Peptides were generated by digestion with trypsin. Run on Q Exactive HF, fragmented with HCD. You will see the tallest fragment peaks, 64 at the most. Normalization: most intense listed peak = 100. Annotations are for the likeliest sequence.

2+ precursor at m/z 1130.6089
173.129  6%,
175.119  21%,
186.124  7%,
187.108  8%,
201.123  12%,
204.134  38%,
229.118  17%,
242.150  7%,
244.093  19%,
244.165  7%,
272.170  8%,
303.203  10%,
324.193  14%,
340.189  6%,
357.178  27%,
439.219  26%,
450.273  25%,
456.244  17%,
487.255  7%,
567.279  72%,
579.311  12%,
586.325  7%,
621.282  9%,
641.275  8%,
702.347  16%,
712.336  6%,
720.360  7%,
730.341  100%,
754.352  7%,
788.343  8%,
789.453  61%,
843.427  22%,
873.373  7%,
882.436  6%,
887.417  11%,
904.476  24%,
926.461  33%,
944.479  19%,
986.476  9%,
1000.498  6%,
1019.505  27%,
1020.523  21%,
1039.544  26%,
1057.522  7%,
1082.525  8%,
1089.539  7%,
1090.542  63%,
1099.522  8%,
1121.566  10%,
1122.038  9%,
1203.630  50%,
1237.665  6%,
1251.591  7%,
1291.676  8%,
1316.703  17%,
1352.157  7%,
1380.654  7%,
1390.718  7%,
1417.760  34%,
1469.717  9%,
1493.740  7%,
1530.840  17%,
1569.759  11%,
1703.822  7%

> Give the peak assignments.
204.13 y2 +GK; 303.20 y3 +V; 450.27 y4 +F; 579.31 y5 +E; 789.45 y7 +PL; 904.48 y8 +D; 1019.51 y9 +D; 1090.54 y10 +A; 1203.63 y11 +L; 1316.70 y12 +L; 1417.76 y13 +T; 1530.84 y14 +L; 324.19 b3 +(pyro)-QVL; 439.22 b4 +D; 567.28 b5 +Q; 730.34 b6 +Y; 843.43 b7 +L; 944.48 b8 +T; 186.12 y2-H2O; 187.11 y2-NH3; 712.34 b6-H2O; 926.46 b8-H2O; 1039.54 b9-H2O; 702.35 a6; 201.12 internal LD-CO; 229.12 internal LD; 244.09 internal DQ; 340.19 internal PLE; 357.18 internal LDQ; 456.24 internal VLDQ; 487.26 internal PLEF; 586.33 internal PLEFV

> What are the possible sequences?
(pyro)-QVLDQYLTLLADDPLEFVGK (prob. 90%)

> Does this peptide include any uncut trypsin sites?
It has none.

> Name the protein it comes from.
DNA-directed RNA polymerase III subunit RPC3 (POLR3C, Q9BUI4), residues 306 to 325.